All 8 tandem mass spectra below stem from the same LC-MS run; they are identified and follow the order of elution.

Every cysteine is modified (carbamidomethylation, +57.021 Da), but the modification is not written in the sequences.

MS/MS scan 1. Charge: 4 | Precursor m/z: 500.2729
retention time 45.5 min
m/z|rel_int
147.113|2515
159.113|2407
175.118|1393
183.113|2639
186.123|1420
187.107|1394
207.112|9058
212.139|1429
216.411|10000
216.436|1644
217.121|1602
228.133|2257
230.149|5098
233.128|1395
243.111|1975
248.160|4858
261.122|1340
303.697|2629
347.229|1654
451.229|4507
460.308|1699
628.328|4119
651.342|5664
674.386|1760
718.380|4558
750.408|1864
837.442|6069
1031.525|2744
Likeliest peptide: VSFTKPYMKNDQVLVTK
Estimated probability: 0.90
Elemental formula: C91H148N22O26S
Share of listed intensity explained: 27%
Cleavages seen: 6 of 16
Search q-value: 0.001
Protein match: Amino acid ABC transporter substrate-binding protein (IGS65_002410, A0AAX1K3R8)
Protein positions: 117-133
What each peak is:
* 147.113 = y(1)
* 159.113 = a(2)
* 187.107 = b(2)
* 230.149 = y(2)-H2O
* 248.160 = y(2)
* 347.229 = y(3)
* 460.308 = y(4)
* 718.380 = y(12)²⁺
Further peaks fit a co-eluting peptide: LNQLGHSVTVFER, charge 3, m/z 500.60; its peaks: y(1) 175.118, b(2) 228.133, y(3) 451.229, y(5) 651.342, y(6) 750.408, y(7) 837.442, y(9) 1031.525

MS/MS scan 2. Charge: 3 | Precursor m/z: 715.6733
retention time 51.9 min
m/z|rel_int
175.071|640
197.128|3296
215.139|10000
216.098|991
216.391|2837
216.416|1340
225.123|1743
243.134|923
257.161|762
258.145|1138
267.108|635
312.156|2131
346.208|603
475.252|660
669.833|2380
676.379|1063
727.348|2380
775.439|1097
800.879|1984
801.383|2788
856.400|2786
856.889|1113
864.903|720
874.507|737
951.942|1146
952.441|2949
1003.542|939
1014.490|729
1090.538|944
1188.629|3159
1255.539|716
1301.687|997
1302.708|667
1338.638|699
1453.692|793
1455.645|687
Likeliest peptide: ELSSQFDTFTTRQEEAQK
Estimated probability: 0.90
Elemental formula: C91H141N25O35
Share of listed intensity explained: 61%
Cleavages seen: 8 of 17
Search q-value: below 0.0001
Protein match: Aminoacyltransferase FemA (IGS65_004445, A0AAX1K4X7)
Protein positions: 279-296
What each peak is:
* 175.071 = internal SS
* 215.139 = a(2)
* 216.098 = internal SQ
* 225.123 = b(2)-H2O
* 243.134 = b(2)
* 257.161 = y(2)-H2O
* 258.145 = y(2)-NH3
* 312.156 = b(3)-H2O
* 346.208 = y(3)
* 475.252 = y(4)
* 669.833 = y(11)²⁺
* 727.348 = y(12)²⁺
* 800.879 = y(13)²⁺
* 801.383 = y(13)²⁺+i
* 856.400 = y(14)-NH3²⁺
* 864.903 = y(14)²⁺
* 951.942 = y(16)²⁺
* 1090.538 = y(9)
* 1338.638 = y(11)
* 1453.692 = y(12)
Further peaks fit a co-eluting peptide: KLGQEVVFPGVTR, charge 2, m/z 715.41; its peaks: y(6) 676.379, y(7) 775.439, y(8) 874.507, y(11) 1188.629

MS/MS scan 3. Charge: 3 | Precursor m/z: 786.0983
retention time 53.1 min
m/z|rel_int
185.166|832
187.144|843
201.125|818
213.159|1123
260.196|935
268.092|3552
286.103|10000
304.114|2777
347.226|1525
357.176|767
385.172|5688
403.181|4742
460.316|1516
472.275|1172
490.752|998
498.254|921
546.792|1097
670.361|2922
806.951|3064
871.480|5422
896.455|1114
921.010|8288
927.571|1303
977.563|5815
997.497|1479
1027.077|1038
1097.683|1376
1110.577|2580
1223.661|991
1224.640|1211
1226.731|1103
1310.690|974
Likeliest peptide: DSTVIVEGSGGKEAVANRVNLIK
Estimated probability: 0.90
Elemental formula: C100H174N30O35
Share of listed intensity explained: 72%
Cleavages seen: 10 of 22
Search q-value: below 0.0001
Protein match: Chaperonin GroEL (groEL, Q8CWW6)
Protein positions: 326-348
What each peak is:
* 185.166 = internal VI-CO
* 187.144 = y(3)²⁺
* 201.125 = internal TV
* 213.159 = internal VI
* 260.196 = y(2)
* 286.103 = b(3)-H2O
* 304.114 = b(3)
* 385.172 = b(4)-H2O
* 403.181 = b(4)
* 498.254 = b(5)-H2O
* 806.951 = y(16)²⁺
* 871.480 = y(17)²⁺
* 921.010 = y(18)²⁺
* 927.571 = y(8)
* 977.563 = y(19)²⁺
* 1027.077 = y(20)²⁺
* 1097.683 = y(10)
* 1226.731 = y(11)
Further peaks fit a co-eluting peptide: RQAVTNPETILSIK, charge 2, m/z 785.45; its peaks: y(3) 347.226, b(6) 670.361, b(8) 896.455, b(9) 997.497

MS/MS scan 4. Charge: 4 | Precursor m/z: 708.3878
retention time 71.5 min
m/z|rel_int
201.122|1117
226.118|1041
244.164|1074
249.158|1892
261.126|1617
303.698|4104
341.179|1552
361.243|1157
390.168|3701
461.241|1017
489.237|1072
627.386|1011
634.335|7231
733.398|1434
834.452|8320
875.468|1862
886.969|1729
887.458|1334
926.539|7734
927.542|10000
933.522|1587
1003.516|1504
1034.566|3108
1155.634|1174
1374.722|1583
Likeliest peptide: ANKVTIFNGLGQVNPDKTVTVGSETIK
Estimated probability: 0.90
Elemental formula: C124H208N34O41
Share of listed intensity explained: 42%
Cleavages seen: 9 of 26
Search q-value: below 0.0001
Protein match: Dihydrolipoyl dehydrogenase (lpdA, A0AAX1K1Q3)
Protein positions: 226-252
What each peak is:
* 341.179 = internal PDK
* 361.243 = y(3)
* 627.386 = b(6)
* 634.335 = y(6)
* 733.398 = y(7)
* 834.452 = y(8)
* 886.969 = y(17)²⁺
* 933.522 = y(9)
* 1034.566 = y(10)
* 1374.722 = y(13)

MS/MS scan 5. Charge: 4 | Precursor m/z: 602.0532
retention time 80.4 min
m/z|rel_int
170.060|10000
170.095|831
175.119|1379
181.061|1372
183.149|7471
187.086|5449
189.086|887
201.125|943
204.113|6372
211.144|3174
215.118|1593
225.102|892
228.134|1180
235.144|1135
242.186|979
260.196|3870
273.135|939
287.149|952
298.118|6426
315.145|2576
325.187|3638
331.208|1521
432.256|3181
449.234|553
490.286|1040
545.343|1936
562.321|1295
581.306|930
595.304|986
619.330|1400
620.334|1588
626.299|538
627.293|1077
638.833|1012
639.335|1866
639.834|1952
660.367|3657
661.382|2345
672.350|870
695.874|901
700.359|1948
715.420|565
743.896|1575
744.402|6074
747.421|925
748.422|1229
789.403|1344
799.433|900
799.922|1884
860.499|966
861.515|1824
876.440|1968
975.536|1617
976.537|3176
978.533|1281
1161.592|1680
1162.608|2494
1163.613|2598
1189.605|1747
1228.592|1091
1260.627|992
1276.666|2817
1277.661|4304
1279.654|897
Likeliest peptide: RCKPIYEELPGWSEDITGVR
Estimated probability: 0.90
Elemental formula: C106H165N29O33S
Share of listed intensity explained: 14%
Cleavages seen: 9 of 19
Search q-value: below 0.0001
Protein match: Adenylosuccinate synthetase (purA, Q8DW14)
Protein positions: 365-384
What each peak is:
* 175.119 = y(1)
* 331.208 = y(3)
* 432.256 = y(4)
* 545.343 = y(5)
* 595.304 = b(9)²⁺
* 660.367 = y(6)
* 672.350 = b(11)²⁺
* 789.403 = y(7)
* 876.440 = y(8)
* 1189.605 = b(9)
Further peaks fit a co-eluting peptide: WQPINWDLKETELK, charge 3, m/z 600.65; its peaks: y(2) 260.196, b(2) 315.145, y(4) 490.286, y(5) 619.330, y(6) 747.421, y(8) 975.536

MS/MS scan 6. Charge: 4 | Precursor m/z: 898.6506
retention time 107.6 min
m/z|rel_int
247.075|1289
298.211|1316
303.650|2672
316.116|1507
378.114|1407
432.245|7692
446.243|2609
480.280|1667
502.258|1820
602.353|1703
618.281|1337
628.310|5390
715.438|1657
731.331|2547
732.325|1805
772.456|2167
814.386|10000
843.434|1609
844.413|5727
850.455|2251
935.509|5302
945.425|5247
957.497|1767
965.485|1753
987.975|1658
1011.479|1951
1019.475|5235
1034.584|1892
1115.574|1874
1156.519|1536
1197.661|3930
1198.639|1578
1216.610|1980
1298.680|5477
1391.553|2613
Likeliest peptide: HLTEFWMMDAEYPFM[Oxidation]SHEQSLDLQEAYVK
Estimated probability: 0.85
Other possibilities: HLTEFWMM[Oxidation]DAEYPFMSHEQSLDLQEAYVK (prob. 0.05)
The fragments leave the site open.
Elemental formula: C162H231N37O50S3
Share of listed intensity explained: 36%
Cleavages seen: 8 of 28
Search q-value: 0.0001
Protein match: Asparagine--tRNA ligase (asnS, Q8DTM2)
Protein positions: 226-254
What each peak is (best match):
* 378.114 = internal MMD
* 480.280 = y(4)
* 628.310 = b(5)
* 814.386 = b(6)
* 850.455 = y(7)
* 945.425 = b(7)
* 965.485 = y(8)
* 1019.475 = y(17)²⁺
* 1156.519 = y(19)-H2O²⁺
* 1391.553 = b(11)

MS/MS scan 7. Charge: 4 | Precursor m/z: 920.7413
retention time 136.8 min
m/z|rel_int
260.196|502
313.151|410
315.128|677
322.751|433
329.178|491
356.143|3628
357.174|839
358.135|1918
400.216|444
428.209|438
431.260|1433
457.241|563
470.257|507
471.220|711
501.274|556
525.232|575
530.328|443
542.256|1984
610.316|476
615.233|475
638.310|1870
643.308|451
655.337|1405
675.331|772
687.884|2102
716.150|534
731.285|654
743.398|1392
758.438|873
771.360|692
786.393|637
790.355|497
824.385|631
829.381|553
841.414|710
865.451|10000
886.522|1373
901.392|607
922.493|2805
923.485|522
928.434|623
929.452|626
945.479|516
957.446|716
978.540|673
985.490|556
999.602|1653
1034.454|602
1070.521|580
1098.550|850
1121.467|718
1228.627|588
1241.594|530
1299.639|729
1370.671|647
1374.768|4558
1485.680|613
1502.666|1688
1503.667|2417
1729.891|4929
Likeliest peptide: NAGDIALWSGIAAGADQIIIPEEPYDIKEVVANVK
Estimated probability: 0.90
Elemental formula: C166H263N41O53
Share of listed intensity explained: 68%
Cleavages seen: 16 of 34
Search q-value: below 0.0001
Protein match: ATP-dependent 6-phosphofructokinase (pfkA, Q8DTX6)
Protein positions: 172-206
What each peak is:
* 315.128 = internal ADQ
* 329.178 = internal SGIA
* 356.143 = internal PEE
* 357.174 = internal DQI
* 358.135 = b(4)
* 428.209 = internal ADQI
* 431.260 = y(4)
* 470.257 = internal DQII
* 471.220 = b(5)
* 525.232 = b(6)-NH3
* 530.328 = y(5)
* 542.256 = b(6)
* 638.310 = b(7)-NH3
* 655.337 = b(7)
* 687.884 = y(12)²⁺
* 731.285 = internal PEEPYD
* 743.398 = y(13)-H2O²⁺
* 758.438 = y(7)
* 824.385 = b(8)-NH3
* 841.414 = b(8)
* 865.451 = y(15)²⁺
* 886.522 = y(8)
* 928.434 = b(9)
* 978.540 = y(17)²⁺
* 985.490 = b(10)
* 999.602 = y(9)
* 1098.550 = b(11)
* 1374.768 = y(12)
* 1729.891 = y(15)

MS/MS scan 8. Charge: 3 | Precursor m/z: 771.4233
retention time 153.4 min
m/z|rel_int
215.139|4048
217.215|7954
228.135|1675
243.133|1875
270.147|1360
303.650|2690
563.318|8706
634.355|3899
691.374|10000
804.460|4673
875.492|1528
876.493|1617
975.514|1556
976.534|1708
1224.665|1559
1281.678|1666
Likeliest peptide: ELASSFINLLTFTAIGAPATFK
Estimated probability: 0.90
Elemental formula: C109H170N24O31
Share of listed intensity explained: 76%
Cleavages seen: 9 of 21
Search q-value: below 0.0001
Protein match: CRISPR-associated endonuclease Cas9 (cas9, Q8DTE3)
Protein positions: 1281-1302
What each peak is:
* 215.139 = a(2)
* 228.135 = internal IN
* 243.133 = b(2)
* 563.318 = y(5)
* 634.355 = y(6)
* 691.374 = y(7)
* 804.460 = y(8)
* 875.492 = y(9)
* 876.493 = y(9)+i
* 975.514 = b(9)
* 976.534 = y(10)
* 1224.665 = y(12)

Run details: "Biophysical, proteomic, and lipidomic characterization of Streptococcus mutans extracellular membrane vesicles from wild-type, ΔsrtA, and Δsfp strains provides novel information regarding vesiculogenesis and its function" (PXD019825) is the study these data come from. Organism: Streptococcus mutans serotype C. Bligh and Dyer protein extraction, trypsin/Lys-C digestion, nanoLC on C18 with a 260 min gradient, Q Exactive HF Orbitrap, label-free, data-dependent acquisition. Recorded for this sample: material: cytoplasmic membrane; medium: Terleckyj defined medium; genotype: srtA deletion. The protein sample was treated with trypsin for digestion. The instrument in this experiment was Q Exactive HF.